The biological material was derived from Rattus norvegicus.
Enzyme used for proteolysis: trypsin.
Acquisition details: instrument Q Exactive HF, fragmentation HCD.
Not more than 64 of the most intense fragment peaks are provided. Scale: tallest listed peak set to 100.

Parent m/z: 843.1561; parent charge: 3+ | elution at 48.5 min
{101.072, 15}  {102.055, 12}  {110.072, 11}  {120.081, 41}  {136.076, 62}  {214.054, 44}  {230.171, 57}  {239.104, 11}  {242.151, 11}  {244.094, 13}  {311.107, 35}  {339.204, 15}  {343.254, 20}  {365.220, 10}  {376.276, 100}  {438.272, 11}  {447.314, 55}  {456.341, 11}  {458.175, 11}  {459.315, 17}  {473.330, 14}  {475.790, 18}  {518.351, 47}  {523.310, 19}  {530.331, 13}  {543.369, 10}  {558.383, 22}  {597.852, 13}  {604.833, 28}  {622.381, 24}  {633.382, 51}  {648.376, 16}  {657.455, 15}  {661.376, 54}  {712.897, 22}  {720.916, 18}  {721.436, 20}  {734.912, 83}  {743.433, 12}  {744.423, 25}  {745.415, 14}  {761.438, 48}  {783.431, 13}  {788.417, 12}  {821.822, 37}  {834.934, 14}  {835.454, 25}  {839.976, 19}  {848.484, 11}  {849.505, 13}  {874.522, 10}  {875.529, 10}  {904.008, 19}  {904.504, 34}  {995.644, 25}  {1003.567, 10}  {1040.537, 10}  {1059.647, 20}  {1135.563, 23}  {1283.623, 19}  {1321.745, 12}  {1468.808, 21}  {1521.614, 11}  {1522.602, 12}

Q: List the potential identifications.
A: [TMT6plex]-TFK[TMT6plex]DEELFPLQVVM[Oxidation]K[TMT6plex]
Certainty: 99%
Runners-up: n/a

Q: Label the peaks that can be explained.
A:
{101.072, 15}[imm. Q]  {102.055, 12}[imm. E]  {110.072, 11}[n/a]  {120.081, 41}[imm. F]  {136.076, 62}[n/a]  {214.054, 44}[n/a]  {230.171, 57}[intact tag]  {239.104, 11}[n/a]  {242.151, 11}[n/a]  {244.094, 13}[n/a]  {311.107, 35}[n/a]  {339.204, 15}[int(PLQ)]  {343.254, 20}[n/a]  {365.220, 10}[n/a]  {376.276, 100}[y1]  {438.272, 11}[int(PLQV)]  {447.314, 55}[n/a]  {456.341, 11}[n/a]  {458.175, 11}[n/a]  {459.315, 17}[y2-CH4SO]  {473.330, 14}[n/a]  {475.790, 18}[b4++]  {518.351, 47}[n/a]  {523.310, 19}[y2]  {530.331, 13}[y7++]  {543.369, 10}[n/a]  {558.383, 22}[y3-CH4SO]  {597.852, 13}[n/a]  {604.833, 28}[b6++]  {622.381, 24}[y3]  {633.382, 51}[n/a]  {648.376, 16}[n/a]  {657.455, 15}[y4-CH4SO]  {661.376, 54}[b7++]  {712.897, 22}[n/a]  {720.916, 18}[n/a]  {721.436, 20}[n/a]  {734.912, 83}[b8++]  {743.433, 12}[n/a]  {744.423, 25}[n/a]  {745.415, 14}[n/a]  {761.438, 48}[n/a]  {783.431, 13}[b9++]  {788.417, 12}[n/a]  {821.822, 37}[precursor-CH4SO+++]  {834.934, 14}[n/a]  {835.454, 25}[n/a]  {839.976, 19}[b10++]  {848.484, 11}[n/a]  {849.505, 13}[y5]  {874.522, 10}[n/a]  {875.529, 10}[n/a]  {904.008, 19}[b11++]  {904.504, 34}[b11++ 13C]  {995.644, 25}[y7-CH4SO]  {1003.567, 10}[n/a]  {1040.537, 10}[n/a]  {1059.647, 20}[y7]  {1135.563, 23}[n/a]  {1283.623, 19}[n/a]  {1321.745, 12}[b7]  {1468.808, 21}[b8]  {1521.614, 11}[n/a]  {1522.602, 12}[n/a]

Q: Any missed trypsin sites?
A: Missed after K3; count 1.